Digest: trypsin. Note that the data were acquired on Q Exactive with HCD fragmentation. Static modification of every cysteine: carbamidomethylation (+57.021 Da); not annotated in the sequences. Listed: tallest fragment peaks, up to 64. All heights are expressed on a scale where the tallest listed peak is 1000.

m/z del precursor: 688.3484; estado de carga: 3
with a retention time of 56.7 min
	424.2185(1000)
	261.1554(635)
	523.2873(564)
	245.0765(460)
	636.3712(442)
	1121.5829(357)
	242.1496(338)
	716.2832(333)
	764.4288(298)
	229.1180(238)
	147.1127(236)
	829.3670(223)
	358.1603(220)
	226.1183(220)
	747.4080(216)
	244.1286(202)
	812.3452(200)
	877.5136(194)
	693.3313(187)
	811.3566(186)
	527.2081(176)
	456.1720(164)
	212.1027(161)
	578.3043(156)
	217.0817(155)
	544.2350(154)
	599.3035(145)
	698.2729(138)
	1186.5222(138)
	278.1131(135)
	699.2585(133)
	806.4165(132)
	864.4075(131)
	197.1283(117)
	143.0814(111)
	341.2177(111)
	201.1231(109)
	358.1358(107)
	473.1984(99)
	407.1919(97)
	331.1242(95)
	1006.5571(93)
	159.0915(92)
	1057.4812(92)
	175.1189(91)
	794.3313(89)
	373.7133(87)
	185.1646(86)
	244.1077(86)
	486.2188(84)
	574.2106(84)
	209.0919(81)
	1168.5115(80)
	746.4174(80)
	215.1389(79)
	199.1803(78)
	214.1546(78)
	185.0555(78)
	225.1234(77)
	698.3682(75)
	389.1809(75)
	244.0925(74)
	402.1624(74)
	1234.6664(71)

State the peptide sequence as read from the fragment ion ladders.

The uncharged mass of the precursor at m/z 688.3484 (3+) is 2062.023 Da.

The y ions, taken from the C-terminus, build up from water plus a proton (19.018):
y1 147.1127: +128.0949 = K
y2 261.1554: +114.0427 = N
y3 424.2185: +163.0631 = Y
y4 523.2873: +99.0688 = V
y5 636.3712: +113.0839 = L/I
y6 764.4288: +128.0576 = Q
y7 877.5136: +113.0848 = L/I
y8 1006.5571: +129.0435 = E
y9 1121.5829: +115.0258 = D
y10 1234.6664: +113.0835 = L/I
From: last y ion; to: whole peptide (MH+); difference: 828.36 = an unread stretch

b ions read from the N-terminal end; the starting point is a proton (1.007):
b2 143.0814: +142.0741 = possibly A + A
b3 244.1286: +101.0472 = T
b5 473.1984: +229.0698 = a mass that would fit D + N
b6 544.2350: +71.0366 = A
b8 716.2832: +172.0482 = a mass that would fit D + G
b9 829.3670: +113.0838 = L/I
b11 1057.4812: +228.1142 = a mass that would fit D + L/I, or E + V
b12 1186.5222: +129.0410 = E

What the steps support is (142.0741 Da)T(229.0698 Da)A(172.0482 Da)LLDELQLVYNK; they leave the rest open. L stands for leucine or isoleucine, which have the same mass.

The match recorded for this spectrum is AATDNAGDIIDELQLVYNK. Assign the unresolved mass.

AA accounts for the 142.0741 gap (calc. 142.074).
DN accounts for the 229.0698 gap (calc. 229.070).
GD accounts for the 172.0482 gap (calc. 172.048).
The peptide's calculated mass is 2062.022 Da.

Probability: 99%
Fragment assignments:
m/z 143.0814: b2
m/z 147.1127: y1
m/z 201.1231: internal-DI-28
m/z 214.1546: internal-LQ-28
m/z 217.0817: internal-TD
m/z 226.1183: b3-18
m/z 229.1180: internal-DI
m/z 242.1496: internal-LQ
m/z 244.0925: internal-AGD
m/z 244.1286: b3
m/z 245.0765: internal-DE
m/z 261.1554: y2
m/z 278.1131: internal-YN
m/z 331.1242: internal-TDN
m/z 341.2177: internal-QLV
m/z 358.1358: internal-DNAG
m/z 358.1603: internal-IDE
m/z 402.1624: internal-ATDN
m/z 407.1919: y3-17
m/z 424.2185: y3
m/z 456.1720: b5-17
m/z 473.1984: b5
m/z 486.2188: internal-DELQ
m/z 523.2873: y4
m/z 527.2081: b6-17
m/z 544.2350: b6
m/z 636.3712: y5
m/z 698.2729: b8-18
m/z 699.2585: b8-17
m/z 716.2832: b8
m/z 747.4080: y6-17
m/z 764.4288: y6
m/z 811.3566: b9-18
m/z 812.3452: b9-17
m/z 829.3670: b9
m/z 877.5136: y7
m/z 1006.5571: y8
m/z 1057.4812: b11
m/z 1121.5829: y9
m/z 1168.5115: b12-18
m/z 1186.5222: b12
m/z 1234.6664: y10